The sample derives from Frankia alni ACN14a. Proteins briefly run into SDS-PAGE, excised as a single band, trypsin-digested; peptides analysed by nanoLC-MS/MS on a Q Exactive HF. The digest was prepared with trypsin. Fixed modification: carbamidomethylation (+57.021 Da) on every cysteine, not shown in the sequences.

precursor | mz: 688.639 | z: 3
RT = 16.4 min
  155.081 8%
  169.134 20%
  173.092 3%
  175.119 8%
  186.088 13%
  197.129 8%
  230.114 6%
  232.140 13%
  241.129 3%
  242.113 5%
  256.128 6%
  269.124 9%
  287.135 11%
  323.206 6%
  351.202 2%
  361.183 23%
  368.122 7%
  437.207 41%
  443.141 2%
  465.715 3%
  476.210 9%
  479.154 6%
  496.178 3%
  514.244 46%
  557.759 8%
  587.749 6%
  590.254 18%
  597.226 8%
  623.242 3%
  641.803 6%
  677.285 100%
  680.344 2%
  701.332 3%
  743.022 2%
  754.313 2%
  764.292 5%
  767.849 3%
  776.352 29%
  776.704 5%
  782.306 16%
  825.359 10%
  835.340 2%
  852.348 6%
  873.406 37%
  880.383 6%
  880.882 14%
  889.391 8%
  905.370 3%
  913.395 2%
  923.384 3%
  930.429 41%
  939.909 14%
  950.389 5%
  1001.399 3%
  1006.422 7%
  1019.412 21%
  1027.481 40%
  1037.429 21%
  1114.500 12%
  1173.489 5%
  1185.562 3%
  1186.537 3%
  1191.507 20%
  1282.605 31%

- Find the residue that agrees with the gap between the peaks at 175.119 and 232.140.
  Taking the difference yields 57.021, in agreement with glycine (G), residue mass 57.021.

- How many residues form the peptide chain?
  Its length is 21 residues.

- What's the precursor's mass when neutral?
  It is 2062.895 Da, since (m/z − 1.00728) × 3 gives that value.

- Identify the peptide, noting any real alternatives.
  GGATQDDHPASPGPVSNDEGR
Confidence in the match: 0.99

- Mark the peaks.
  {"y1": 175.119, "y2": 232.140, "y3": 361.183, "y4": 476.210, "y5": 590.254, "y6": 677.285, "y7": 776.352, "y8": 873.406, "y8++": 437.207, "y9": 930.429, "y9++": 465.715, "y10": 1027.481, "y10++": 514.244, "y11++": 557.759, "y13": 1282.605, "y13++": 641.803, "y15++": 767.849, "y16++": 825.359, "y17++": 889.391, "y18++": 939.909, "b3": 186.088, "b4": 287.135, "b8": 782.306, "b10": 950.389, "b11": 1037.429, "b13": 1191.507, "y9-NH3": 913.395, "y14-H2O++": 701.332, "y17-H2O++": 880.383, "y17-NH3++": 880.882, "b4-H2O": 269.124, "b8-H2O": 764.292, "b11-H2O": 1019.412, "b13-H2O": 1173.489, "a8": 754.313, "internal-PG": 155.081, "internal-PV-CO": 169.134, "internal-AT": 173.092, "internal-PV": 197.129, "internal-TQ": 230.114, "internal-SPG": 242.113, "internal-PAS": 256.128, "internal-PGPV": 351.202, "internal-DDH": 368.122, "internal-QDDH": 496.178}

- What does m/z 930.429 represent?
  That peak, m/z 930.429, is y9: the last 9 residues (GPVSNDEGR), charge 1+.

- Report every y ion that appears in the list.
  y1, y2, y3, y4, y5, y6, y7, y8, y9, y10, y11, y13, y15, y16, y17 and y18.